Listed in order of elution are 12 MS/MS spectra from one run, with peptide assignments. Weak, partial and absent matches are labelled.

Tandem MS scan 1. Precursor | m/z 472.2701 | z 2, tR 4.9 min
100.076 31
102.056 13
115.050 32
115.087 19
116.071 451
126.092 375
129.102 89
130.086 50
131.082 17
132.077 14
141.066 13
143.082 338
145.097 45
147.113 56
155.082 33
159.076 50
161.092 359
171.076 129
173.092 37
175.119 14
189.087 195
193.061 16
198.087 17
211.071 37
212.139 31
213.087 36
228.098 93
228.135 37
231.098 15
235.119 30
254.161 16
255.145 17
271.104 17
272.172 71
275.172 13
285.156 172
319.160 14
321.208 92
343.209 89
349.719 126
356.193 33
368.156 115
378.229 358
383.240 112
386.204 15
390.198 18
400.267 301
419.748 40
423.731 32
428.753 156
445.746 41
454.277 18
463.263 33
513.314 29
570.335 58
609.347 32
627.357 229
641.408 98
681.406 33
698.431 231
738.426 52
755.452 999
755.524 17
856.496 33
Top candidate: no reliable match

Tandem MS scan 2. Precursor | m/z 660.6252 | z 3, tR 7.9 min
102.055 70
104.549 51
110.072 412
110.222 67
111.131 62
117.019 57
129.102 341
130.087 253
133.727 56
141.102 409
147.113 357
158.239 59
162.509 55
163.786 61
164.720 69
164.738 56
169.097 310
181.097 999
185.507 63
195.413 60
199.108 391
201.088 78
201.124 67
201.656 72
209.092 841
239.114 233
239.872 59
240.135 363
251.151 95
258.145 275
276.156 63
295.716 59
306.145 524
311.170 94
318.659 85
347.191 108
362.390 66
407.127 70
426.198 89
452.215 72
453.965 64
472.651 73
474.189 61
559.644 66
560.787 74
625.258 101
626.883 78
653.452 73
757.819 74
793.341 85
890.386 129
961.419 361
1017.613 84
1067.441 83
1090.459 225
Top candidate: unassigned

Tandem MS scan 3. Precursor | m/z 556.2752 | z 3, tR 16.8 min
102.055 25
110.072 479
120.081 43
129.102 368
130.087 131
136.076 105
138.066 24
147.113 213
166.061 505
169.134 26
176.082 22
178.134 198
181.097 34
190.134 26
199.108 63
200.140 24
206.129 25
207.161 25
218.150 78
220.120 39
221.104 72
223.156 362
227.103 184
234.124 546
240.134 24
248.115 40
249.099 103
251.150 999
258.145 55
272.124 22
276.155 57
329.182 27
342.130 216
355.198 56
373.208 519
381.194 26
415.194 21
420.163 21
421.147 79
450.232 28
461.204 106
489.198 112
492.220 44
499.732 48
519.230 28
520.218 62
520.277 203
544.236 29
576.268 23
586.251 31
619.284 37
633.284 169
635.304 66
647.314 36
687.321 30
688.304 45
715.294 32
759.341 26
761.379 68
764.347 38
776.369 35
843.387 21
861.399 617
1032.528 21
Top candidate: unknown
Several fragments fit a peptide of similar m/z: LHPEDFPEK/2 at m/z 556.28, with y1+ 147.113, b2+ 251.150, y2+ 276.155, y3+ 373.208, y4+ 520.277, y5+ 635.304, y6+ 764.347, y7+ 861.399

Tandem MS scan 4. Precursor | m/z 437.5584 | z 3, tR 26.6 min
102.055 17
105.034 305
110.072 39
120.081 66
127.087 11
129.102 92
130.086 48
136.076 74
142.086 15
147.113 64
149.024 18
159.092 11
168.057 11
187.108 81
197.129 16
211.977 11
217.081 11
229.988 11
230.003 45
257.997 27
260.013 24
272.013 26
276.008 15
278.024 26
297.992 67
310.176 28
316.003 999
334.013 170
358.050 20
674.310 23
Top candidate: DVDRSVSEIYK [0.60]
Interpreted peaks:
129.102: y1-H2O+
187.108: a2+
136.076: Imm-Y
147.113: y1+
130.086: y1-NH3+
310.176: y2+
102.055: Imm-E

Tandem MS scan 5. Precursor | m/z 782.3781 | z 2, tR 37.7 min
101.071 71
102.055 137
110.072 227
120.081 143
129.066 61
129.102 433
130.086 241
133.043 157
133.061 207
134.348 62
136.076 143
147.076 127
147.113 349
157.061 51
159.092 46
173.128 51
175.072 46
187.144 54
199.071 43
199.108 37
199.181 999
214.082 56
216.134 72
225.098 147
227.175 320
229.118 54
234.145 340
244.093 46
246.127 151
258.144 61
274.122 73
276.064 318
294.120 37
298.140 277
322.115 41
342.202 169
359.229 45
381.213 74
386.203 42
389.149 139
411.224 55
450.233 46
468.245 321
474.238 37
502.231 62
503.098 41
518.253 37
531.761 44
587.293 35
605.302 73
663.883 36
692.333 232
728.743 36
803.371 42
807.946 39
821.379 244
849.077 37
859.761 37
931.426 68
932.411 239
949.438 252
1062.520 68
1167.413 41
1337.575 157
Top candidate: LLDC(+57.02)LQESHSFSK [0.99]
Formula: C67H106N18O23S
Mass error: +1.1 ppm
Protein match: Brefeldin A-inhibited guanine nucleotide-exchange protein 2 (Arfgef2, A2A5R2)
Position in protein: 1621-1633
Interpreted peaks:
199.181: a2+
129.102: y1-H2O+
147.113: y1+
234.145: y2+
468.245: y4+
227.175: b2+
276.064: internal DC(+57.02)
949.438: y8+
821.379: y7+
130.086: y1-NH3+
932.411: y8-NH3+
692.333: y6+
110.072: Imm-H
342.202: b3+
133.043: Imm-C(cam)
1337.575: y11+
246.127: internal C(+57.02)L-CO
225.098: internal SH
120.081: Imm-F
389.149: internal LDC(+57.02)
102.055: Imm-E
381.213: y3+
274.122: internal C(+57.02)L
605.302: y5+
216.134: y2-H2O+
101.071: Imm-Q
931.426: y8-H2O+
1062.520: y9+
502.231: b4+
229.118: internal LD
450.233: y4-H2O+
531.761: y9++
803.371: y7-H2O+
474.238: a4+
587.293: y5-H2O+

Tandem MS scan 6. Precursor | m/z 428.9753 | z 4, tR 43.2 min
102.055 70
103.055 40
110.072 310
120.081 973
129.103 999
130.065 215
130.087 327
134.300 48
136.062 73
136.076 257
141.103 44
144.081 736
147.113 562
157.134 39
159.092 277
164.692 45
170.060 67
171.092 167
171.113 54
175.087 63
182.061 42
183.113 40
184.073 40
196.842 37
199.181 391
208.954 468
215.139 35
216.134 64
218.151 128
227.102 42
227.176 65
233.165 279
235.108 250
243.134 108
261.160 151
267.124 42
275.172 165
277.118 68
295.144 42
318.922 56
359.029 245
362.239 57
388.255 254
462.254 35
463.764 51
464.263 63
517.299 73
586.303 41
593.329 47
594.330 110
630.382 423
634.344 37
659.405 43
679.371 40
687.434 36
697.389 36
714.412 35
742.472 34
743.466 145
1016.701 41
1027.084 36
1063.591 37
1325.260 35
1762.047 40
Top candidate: not identified

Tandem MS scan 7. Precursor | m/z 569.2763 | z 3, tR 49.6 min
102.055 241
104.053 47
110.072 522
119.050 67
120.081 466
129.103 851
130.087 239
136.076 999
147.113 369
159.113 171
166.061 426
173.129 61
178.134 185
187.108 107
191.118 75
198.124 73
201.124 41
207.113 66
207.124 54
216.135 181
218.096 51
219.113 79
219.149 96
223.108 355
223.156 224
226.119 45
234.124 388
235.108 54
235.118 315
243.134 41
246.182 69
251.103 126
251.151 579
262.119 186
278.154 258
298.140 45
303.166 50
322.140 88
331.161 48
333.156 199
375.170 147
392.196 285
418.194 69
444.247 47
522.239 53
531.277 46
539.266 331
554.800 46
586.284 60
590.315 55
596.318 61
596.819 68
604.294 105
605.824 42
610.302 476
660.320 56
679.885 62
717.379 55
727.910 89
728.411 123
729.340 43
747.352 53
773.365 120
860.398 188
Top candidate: no reliable match

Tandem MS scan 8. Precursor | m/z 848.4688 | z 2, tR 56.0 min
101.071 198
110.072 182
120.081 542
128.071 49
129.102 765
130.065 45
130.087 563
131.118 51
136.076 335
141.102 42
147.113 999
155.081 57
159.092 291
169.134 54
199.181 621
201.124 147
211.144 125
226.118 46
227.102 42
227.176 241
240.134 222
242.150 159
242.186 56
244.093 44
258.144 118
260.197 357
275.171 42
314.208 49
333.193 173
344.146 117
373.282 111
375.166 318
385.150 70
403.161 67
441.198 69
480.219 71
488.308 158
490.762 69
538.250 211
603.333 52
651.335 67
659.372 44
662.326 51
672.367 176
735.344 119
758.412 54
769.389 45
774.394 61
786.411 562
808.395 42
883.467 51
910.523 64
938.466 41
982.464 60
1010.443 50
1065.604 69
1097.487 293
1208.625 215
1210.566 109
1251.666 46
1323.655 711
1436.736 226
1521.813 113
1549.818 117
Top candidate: LLSSDRNPPIDDLIK [0.99]
Formula: C74H126N20O25
Mass error: +1.6 ppm
Interpreted peaks:
147.113: y1+
129.102: y1-H2O+
1323.655: b12+
199.181: a2+
130.087: y1-NH3+
786.411: b7+
260.197: y2+
227.176: b2+
1436.736: b13+
1208.625: b11+
538.250: internal PPIDD
672.367: b6+
488.308: y4+
201.124: internal LS
211.144: internal PI
344.146: internal IDD
1549.818: b14+
373.282: y3+
490.762: b9++
441.198: internal PIDD
651.335: internal PPIDDL
910.523: y8+
242.186: y2-H2O+
758.412: a7+
603.333: y5+
662.326: b12++
883.467: b8+
314.208: b3+
769.389: b7-NH3+

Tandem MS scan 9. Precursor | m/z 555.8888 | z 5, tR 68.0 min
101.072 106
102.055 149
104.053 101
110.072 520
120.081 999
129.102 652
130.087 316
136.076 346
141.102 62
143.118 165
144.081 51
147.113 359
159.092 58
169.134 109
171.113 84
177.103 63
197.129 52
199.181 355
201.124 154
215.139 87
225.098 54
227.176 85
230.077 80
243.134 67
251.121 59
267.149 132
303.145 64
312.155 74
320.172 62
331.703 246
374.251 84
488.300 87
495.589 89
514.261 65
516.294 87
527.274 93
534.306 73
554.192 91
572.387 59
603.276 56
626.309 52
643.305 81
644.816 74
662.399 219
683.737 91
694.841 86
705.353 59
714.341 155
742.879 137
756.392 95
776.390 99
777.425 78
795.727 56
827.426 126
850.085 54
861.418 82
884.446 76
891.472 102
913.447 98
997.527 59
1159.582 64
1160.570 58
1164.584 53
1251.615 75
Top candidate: none found

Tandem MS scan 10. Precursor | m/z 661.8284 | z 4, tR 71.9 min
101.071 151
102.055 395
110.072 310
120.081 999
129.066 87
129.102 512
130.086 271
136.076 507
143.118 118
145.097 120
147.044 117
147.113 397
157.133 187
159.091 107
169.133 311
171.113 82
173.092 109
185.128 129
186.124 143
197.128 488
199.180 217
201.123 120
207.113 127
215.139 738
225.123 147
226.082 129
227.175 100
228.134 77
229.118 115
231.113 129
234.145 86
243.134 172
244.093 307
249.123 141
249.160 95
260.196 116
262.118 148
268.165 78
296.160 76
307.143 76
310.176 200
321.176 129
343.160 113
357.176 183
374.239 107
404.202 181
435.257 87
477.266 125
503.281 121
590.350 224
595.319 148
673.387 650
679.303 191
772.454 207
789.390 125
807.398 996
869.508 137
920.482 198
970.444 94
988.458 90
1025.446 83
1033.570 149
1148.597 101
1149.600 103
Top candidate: unassigned
Several fragments fit a peptide of similar m/z: ELATC(+57.02)RSTSFNVQDLLPDREYK/4 at m/z 661.33, with y1+ 147.113, b2+ 243.134, y2+ 310.176, y4+ 595.319, y6+ 807.398, y7+ 920.482, y8+ 1033.570, y9+ 1148.597

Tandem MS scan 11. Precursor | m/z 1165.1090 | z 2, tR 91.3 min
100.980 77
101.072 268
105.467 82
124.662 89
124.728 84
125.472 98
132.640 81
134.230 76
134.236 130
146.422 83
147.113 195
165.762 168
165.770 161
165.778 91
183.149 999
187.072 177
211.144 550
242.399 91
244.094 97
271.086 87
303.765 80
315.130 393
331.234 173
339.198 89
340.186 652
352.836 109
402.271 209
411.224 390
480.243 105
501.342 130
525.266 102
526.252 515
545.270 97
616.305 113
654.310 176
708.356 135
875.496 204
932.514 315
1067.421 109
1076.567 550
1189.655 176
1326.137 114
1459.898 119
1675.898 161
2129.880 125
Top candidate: unidentified

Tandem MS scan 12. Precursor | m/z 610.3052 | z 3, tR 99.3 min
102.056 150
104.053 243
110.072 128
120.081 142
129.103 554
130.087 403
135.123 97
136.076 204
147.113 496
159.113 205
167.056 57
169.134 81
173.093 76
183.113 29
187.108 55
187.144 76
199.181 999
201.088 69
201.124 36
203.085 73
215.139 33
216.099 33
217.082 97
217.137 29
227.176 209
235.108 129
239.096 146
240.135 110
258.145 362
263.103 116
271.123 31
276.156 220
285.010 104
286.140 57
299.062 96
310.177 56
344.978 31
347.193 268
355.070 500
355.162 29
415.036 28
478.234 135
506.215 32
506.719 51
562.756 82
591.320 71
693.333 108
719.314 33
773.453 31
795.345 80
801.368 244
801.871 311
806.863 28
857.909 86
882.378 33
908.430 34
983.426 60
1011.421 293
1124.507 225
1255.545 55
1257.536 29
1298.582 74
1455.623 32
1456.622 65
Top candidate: ILSEMRSQYEIMAEK with an M+1 precursor [0.90]
Formula: C78H130N20O26S2
Interpreted peaks:
199.181: a2+
129.103: y1-H2O+
147.113: y1+
130.087: y1-NH3+
258.145: y2-H2O+
801.871: y13++ isotope
347.193: y3+
801.368: y13++
104.053: Imm-M
276.156: y2+
227.176: b2+
136.076: Imm-Y
102.056: Imm-E
478.234: y4+
693.333: y11++
217.082: internal SE
857.909: y14++
173.093: internal AE-CO
203.085: internal MA
591.320: y5+
201.088: internal AE
201.124: internal LS
216.099: internal SQ
183.113: internal LS-H2O

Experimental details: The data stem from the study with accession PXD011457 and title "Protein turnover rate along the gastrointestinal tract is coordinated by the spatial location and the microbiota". Derived from Mus musculus. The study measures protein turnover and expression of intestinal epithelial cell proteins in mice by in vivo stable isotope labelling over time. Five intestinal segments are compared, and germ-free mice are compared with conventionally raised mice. Sample conditions: fraction: SAX fraction pH 3. The proteins had been digested by trypsin. The method of fragmentation was HCD.